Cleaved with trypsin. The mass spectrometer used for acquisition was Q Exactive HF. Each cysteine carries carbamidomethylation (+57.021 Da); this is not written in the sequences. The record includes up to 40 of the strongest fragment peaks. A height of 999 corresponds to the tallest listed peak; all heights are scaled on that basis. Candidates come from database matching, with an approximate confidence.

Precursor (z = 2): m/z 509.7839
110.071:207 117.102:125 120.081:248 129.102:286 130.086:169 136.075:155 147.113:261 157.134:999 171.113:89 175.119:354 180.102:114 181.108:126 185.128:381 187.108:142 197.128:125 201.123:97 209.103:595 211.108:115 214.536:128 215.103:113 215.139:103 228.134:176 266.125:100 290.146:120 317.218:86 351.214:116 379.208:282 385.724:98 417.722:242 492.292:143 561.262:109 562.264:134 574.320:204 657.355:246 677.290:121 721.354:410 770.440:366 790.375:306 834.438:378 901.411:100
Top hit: AIIM[Oxidation]QEAVK
Chance of being right: 99%
PTMs: oxidation on M4 | Monoisotopic mass: 1017.5529 Da | Mass error: +0.4 ppm | Cleavages seen: 5 of 8 | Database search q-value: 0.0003 | From protein: Inhibin beta B chain (INHBB, A0A2B4SDZ5) | Residues: 395-403 | Observed mass: 1017.553 Da | Order taken from the database: A1-I2, Q5-E6, A7-V8
Fragment annotation:
m/z 129.10: y1-18
m/z 130.09: y1-17
m/z 147.11: y1
m/z 157.13: a2
m/z 185.13: b2
m/z 317.22: y3
m/z 385.72: y7-64(2+)
m/z 417.72: y7(2+)
m/z 574.32: y5
m/z 657.36: y6-64
m/z 721.35: y6
m/z 770.44: y7-64
m/z 834.44: y7